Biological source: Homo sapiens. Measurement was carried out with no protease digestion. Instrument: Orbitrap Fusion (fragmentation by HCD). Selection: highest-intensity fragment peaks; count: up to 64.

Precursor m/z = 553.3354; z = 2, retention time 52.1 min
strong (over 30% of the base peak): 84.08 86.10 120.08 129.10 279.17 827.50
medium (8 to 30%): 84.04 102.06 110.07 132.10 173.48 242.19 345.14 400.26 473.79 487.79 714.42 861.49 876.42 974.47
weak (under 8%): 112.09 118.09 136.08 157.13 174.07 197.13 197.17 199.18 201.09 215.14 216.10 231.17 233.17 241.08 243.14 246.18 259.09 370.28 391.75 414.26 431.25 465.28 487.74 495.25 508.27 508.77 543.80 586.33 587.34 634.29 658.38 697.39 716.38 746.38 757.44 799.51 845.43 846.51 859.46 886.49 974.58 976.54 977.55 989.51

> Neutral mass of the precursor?
1104.656 Da, obtained as 2 × (m/z − 1.00728).

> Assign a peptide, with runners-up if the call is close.
KLKSQEIFL
Chance of being right: 99%

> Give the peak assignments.
y1 at 132.10 | y2 at 279.17 | b2 at 242.19 | b3 at 370.28 | b6 at 714.42 | b7 at 827.50 | b7^2 at 414.26 | b8 at 974.58 | b8^2 at 487.79 | b6-NH3 at 697.39 | a7 at 799.51 | int SQE at 345.14 | imm E-H2O at 84.04 | imm K-NH3 at 84.08 | imm L/I at 86.10 | imm E at 102.06 | imm F at 120.08
Further peaks fit a co-eluting peptide: RLM(ox)AVEEEL (2+), giving b5 at 587.34 | b6 at 716.38 | b7 at 845.43 | b8 at 974.47